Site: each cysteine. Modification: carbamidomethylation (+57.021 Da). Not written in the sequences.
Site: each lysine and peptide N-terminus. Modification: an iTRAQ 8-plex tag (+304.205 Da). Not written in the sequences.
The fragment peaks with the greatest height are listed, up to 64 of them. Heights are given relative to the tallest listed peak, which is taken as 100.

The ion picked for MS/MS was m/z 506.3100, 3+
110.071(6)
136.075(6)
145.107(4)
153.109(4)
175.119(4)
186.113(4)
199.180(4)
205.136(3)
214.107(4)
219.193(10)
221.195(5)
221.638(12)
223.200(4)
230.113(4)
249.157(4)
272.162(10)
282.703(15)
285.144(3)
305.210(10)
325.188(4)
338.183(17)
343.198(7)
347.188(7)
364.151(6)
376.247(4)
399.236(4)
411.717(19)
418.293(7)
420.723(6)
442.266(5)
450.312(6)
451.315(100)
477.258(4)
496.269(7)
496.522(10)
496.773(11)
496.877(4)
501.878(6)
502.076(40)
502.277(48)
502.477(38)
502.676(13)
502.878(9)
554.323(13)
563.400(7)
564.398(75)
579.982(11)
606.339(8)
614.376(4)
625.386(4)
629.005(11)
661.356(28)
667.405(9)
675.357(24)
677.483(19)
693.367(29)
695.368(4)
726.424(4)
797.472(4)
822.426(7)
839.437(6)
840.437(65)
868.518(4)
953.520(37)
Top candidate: ATESFLLK
Chance of being right: 99%
Alternatives: none close
Mods: only the fixed ones | Elemental formula: C56[13C]14H117N15[15N]2O19 | Calculated mass: 1515.9122 Da | Error: -2.7 ppm | Explained intensity: 45% | Bonds covered: 6 of 7 | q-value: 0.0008 | Protein: Nucleolar complex protein 3 homolog (PTTT1_LOCUS28278, A0A8J9TPD8) | Taxon: Phaeodactylum tricornutum | Neutral mass: 1515.908 Da | Residues whose order the peaks leave open: T2-E3
Fragment assignments:
282.703: y2²⁺
305.210: intact tag
364.151: internal ESF
376.247: b1
451.315: y1
564.398: y2
606.339: b3
675.357: b4-H2O
677.483: y3
693.367: b4
822.426: b5-H2O
840.437: b5
953.520: b6

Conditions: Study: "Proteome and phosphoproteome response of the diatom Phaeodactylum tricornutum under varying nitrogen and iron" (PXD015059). Species of origin: Phaeodactylum tricornutum. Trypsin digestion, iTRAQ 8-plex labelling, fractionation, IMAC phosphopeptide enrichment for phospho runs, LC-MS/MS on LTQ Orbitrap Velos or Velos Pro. Recorded for this sample: material: cells. Protein cleavage by trypsin. The mass spectrometer used for acquisition was LTQ Orbitrap Velos.